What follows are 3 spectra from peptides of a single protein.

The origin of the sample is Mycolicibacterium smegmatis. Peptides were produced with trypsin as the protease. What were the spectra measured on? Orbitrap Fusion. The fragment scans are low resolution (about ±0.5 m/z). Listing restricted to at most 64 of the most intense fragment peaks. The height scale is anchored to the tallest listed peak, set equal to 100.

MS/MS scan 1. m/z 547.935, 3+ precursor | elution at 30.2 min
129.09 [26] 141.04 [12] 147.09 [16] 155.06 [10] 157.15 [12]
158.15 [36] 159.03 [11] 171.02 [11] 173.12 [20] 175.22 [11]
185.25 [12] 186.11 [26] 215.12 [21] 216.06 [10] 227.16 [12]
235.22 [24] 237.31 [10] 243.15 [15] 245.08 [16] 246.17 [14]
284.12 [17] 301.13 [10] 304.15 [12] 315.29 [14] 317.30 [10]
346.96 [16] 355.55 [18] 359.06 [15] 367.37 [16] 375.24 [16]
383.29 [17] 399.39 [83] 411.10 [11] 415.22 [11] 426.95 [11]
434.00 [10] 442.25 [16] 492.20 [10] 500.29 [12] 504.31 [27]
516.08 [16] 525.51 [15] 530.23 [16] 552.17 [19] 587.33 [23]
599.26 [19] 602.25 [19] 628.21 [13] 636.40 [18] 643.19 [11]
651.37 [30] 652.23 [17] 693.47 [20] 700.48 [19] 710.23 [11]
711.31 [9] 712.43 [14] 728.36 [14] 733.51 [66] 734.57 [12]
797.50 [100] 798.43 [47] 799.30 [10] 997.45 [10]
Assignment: NADENTTVPGLM(+15.99)HVK, probability 0.99
Annotation: 147.09 -> y(1); 158.15 -> a(2); 186.11 -> b(2); 284.12 -> b(3)-NH3; 301.13 -> b(3); 383.29 -> y(3); 399.39 -> y(7)(2+); 500.29 -> b(10)(2+); 530.23 -> y(4); 700.48 -> y(6); 797.50 -> y(7); 798.43 -> y(7) isotope

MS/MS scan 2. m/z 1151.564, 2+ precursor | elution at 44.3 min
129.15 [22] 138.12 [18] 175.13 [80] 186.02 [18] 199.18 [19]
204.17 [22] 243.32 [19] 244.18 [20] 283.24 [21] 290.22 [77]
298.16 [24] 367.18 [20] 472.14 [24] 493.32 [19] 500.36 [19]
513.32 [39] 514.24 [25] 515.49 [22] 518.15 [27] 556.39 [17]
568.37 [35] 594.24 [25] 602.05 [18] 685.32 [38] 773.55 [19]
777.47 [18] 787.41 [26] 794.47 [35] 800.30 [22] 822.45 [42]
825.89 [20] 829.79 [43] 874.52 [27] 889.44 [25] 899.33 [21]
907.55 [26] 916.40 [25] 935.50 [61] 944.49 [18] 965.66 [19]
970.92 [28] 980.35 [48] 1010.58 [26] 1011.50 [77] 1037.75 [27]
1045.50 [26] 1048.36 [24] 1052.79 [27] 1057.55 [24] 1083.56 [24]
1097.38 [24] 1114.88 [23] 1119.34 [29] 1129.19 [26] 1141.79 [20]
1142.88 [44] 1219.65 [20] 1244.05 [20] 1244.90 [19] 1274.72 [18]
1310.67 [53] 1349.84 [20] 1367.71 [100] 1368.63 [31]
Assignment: VEDKNVHIGPSDHVAWLDDR, probability 0.99
Annotation: 175.13 -> y(1); 290.22 -> y(2); 472.14 -> b(4); 500.36 -> y(4)-H2O; 518.15 -> y(4); 568.37 -> b(5)-H2O; 685.32 -> b(6); 794.47 -> a(7); 822.45 -> b(7); 874.52 -> y(7); 907.55 -> a(8); 935.50 -> b(8); 980.35 -> y(17)(2+); 1011.50 -> y(8); 1037.75 -> y(18)(2+); 1142.88 -> parent-H2O(2+); 1274.72 -> b(12)-NH3; 1310.67 -> y(11); 1367.71 -> y(12); 1368.63 -> y(12) isotope

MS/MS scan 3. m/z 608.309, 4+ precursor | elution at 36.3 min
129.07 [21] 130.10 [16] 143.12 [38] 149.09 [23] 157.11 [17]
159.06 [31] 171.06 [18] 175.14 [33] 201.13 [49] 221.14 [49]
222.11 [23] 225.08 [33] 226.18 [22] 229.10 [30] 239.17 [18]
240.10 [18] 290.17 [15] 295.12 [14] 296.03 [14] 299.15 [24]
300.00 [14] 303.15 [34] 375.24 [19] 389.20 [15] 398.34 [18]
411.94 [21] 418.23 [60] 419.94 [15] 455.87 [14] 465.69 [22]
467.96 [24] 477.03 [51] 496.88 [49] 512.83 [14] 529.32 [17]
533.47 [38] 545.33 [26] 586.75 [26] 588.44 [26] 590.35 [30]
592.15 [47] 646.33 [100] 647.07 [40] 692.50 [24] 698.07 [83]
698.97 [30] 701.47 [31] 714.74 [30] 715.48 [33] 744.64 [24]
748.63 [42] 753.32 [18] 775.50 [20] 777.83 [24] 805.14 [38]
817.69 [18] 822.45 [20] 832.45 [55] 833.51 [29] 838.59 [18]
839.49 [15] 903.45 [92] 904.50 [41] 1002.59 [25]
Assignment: VEDKNVHIGPSDHVAWLDDRK, probability 0.99
Annotation: 129.07 -> y(1)-H2O; 159.06 -> immonium W; 201.13 -> a(2); 229.10 -> b(2); 303.15 -> y(2); 411.94 -> b(7)(2+); 418.23 -> y(3); 477.03 -> b(13)(3+); 496.88 -> b(9)(2+); 545.33 -> b(10)(2+); 646.33 -> y(5); 714.74 -> b(13)(2+); 748.63 -> y(13)(2+); 805.14 -> y(14)(2+); 822.45 -> b(7); 832.45 -> y(6); 833.51 -> y(6) isotope; 903.45 -> y(7); 904.50 -> y(7) isotope; 1002.59 -> y(8)

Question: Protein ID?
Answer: Inositol-3-phosphate synthase (ino1, A0R7G6).

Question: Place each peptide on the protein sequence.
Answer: NADENTTVPGLMHVK (31-45), VEDKNVHIGPSDHVAWLDDR (260-279), VEDKNVHIGPSDHVAWLDDRK (260-280).

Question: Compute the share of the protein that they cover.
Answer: The covered part amounts to 36 of 363 residues (10%).